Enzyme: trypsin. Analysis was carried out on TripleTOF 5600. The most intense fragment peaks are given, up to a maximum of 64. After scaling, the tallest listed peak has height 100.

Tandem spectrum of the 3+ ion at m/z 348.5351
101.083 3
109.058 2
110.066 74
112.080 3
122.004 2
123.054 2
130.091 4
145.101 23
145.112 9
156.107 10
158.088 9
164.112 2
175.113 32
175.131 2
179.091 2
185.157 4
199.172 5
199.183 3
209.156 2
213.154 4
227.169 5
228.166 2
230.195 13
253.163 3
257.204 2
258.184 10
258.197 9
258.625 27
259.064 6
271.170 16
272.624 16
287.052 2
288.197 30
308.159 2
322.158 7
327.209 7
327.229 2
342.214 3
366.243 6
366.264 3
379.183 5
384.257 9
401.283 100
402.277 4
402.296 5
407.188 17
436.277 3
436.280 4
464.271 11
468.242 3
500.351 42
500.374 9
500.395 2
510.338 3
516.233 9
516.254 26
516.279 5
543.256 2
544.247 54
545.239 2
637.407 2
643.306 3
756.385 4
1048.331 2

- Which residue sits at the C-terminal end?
  Arginine (R)

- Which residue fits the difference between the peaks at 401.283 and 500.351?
  The observed gap, 99.068, agrees with the residue mass of valine (V), 99.068.

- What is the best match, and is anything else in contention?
  (+144.10)-LC(+45.99)HVLLR
P(correct): 0.95

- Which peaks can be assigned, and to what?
  288.197 y2 | 401.283 y3 | 500.351 y4 | 637.407 y5 | 258.197 b1 | 407.188 b2 | 544.247 b3 | 272.624 b3^2 | 643.306 b4 | 322.158 b4^2 | 756.385 b5 | 158.088 y1-17 | 271.170 y2-17 | 384.257 y3-17 | 230.195 a1 | 516.254 a3